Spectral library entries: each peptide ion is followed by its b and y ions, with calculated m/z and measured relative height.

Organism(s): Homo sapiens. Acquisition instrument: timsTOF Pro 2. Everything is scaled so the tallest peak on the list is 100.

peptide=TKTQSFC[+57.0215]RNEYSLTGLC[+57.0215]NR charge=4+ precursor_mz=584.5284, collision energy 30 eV
289.16	100	y(2)
449.19	79	y(3)
562.28	16	y(4)
619.30	15	y(5)
720.35	64	y(6)
808.38	40	b(13)(2+)

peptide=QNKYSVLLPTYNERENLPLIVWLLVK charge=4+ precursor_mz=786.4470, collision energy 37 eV
359.27	100	y(3)
417.23	70	b(7)(2+)
540.86	48	y(9)(2+)
597.40	38	y(10)(2+)
720.37	54	b(6)
757.50	69	y(6)
833.45	18	b(7)
870.58	48	y(7)
946.54	35	b(8)
1099.12	46	y(18)(2+)

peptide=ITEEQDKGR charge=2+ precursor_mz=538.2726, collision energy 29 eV
215.14	90	b(2)
473.22	71	b(4)
475.26	100	y(4)
601.28	41	b(5)
844.40	19	b(7)
861.41	92	y(7)
901.43	69	b(8)
962.45	97	y(8)

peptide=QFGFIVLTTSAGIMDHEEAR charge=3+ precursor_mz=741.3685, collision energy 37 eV
246.16	18	y(2)
276.13	43	b(2)
321.15	49	y(5)(2+)
333.16	8	b(3)
375.20	41	y(3)
378.67	25	y(6)(2+)
444.19	10	y(7)(2+)
480.22	35	b(4)
500.73	15	y(8)(2+)
504.24	35	y(4)
529.24	8	y(9)(2+)
564.76	39	y(10)(2+)
593.31	9	b(5)
608.27	15	y(11)(2+)
641.30	47	y(5)
658.80	32	y(12)(2+)
692.38	17	b(6)
709.32	100	y(13)(2+)
756.33	56	y(6)
765.86	37	y(14)(2+)
815.40	66	y(15)(2+)
871.94	64	y(16)(2+)
887.37	99	y(7)
906.51	17	b(8)
945.47	22	y(17)(2+)
973.99	34	y(18)(2+)
1000.45	34	y(8)
1057.47	57	y(9)
1128.51	23	y(10)
1215.54	23	y(11)
1222.65	38	b(12)
1316.59	30	y(12)
1417.64	47	y(13)
1530.72	16	y(14)

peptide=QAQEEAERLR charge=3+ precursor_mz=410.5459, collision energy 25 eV
200.10	89	b(2)
288.20	25	y(2)
322.70	89	y(5)(2+)
387.22	100	y(6)(2+)
444.30	63	y(3)
451.74	32	y(7)(2+)
457.20	39	b(4)
515.77	43	y(8)(2+)
528.26	13	b(9)(2+)
551.29	46	y(9)(2+)
586.25	26	b(5)
773.43	46	y(6)